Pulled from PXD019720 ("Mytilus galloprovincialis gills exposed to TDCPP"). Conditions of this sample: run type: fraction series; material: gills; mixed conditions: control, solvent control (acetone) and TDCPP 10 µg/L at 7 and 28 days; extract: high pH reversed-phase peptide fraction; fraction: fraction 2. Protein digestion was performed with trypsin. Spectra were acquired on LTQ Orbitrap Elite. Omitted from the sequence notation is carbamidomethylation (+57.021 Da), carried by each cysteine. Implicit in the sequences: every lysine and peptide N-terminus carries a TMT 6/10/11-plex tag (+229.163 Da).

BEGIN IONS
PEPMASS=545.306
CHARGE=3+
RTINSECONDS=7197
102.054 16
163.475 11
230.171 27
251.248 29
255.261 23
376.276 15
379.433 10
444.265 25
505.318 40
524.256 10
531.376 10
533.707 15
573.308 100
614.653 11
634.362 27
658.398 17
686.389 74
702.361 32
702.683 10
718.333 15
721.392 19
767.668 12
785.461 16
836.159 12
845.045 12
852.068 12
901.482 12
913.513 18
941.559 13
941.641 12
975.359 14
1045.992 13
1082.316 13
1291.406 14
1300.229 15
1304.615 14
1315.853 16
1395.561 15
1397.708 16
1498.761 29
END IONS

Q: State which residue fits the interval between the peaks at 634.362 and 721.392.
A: Peak-to-peak difference 87.030; matches serine (S), residue mass 87.032.

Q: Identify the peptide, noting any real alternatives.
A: VDEIVGASEEK (prob. 0.99)

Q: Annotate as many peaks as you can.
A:
ion	m/z
immonium E	102.054
whole tag	230.171
y1	376.276
b2	444.265
y2	505.318
b3	573.308
y3	634.362
a4	658.398
b4	686.389
y4	721.392
b5	785.461
b7	913.513

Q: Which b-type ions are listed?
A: b2, b3, b4, b5 and b7.